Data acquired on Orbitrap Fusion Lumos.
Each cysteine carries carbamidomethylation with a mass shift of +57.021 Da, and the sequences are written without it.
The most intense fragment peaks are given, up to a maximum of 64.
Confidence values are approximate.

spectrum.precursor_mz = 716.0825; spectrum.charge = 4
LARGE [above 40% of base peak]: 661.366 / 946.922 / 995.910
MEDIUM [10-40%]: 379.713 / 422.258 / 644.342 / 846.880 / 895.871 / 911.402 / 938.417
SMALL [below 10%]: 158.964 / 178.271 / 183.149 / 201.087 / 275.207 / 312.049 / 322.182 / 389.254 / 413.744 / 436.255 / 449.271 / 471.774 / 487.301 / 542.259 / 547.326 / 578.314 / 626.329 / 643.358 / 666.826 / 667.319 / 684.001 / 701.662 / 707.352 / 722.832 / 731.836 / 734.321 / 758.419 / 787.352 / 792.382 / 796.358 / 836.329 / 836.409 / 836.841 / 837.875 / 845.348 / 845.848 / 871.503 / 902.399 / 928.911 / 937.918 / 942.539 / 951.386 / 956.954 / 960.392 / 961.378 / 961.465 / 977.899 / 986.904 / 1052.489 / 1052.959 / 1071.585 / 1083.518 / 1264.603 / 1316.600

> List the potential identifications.
- KLFGTNPIAETEES(ph)GNEKEEESSKK (prob. 99%)

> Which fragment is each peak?
b6 (661.366), y17-98^2 (946.922), y17^2 (995.910), y15-98^2 (846.880), y16-98^2 (911.402), y15^2 (895.871), b7^2 (379.713), b6-17 (644.342), b8 (871.503), y17-18^2 (986.904), y16^2 (960.392), y14-98^2 (796.358), y16-18^2 (951.386), y13-98^2 (731.836), b7 (758.419), y12-98^2 (667.319), y14-17^2 (836.841), y4 (449.271), b6-18 (643.358), y11 (1264.603), y14^2+i (845.848), int. AE (201.087), b10 (1071.585), y5 (578.314), b5 (547.326), b9^2 (471.774), b9 (942.539), y19^3 (734.321), y6 (707.352), b8^2 (436.255), b3 (389.254), y14^2 (845.348), y2 (275.207)

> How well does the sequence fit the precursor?
Error -0.2 ppm vs. calculated m/z 716.0827.

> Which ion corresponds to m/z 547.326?
Peak at m/z 547.326, assigned b5: the first 5 residues (KLFGT), charge 1+.

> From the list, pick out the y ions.
y2, y4, y5, y6, y11, y14, y15, y16, y17 and y19.

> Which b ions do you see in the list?
b3, b5, b6, b7, b8, b9 and b10.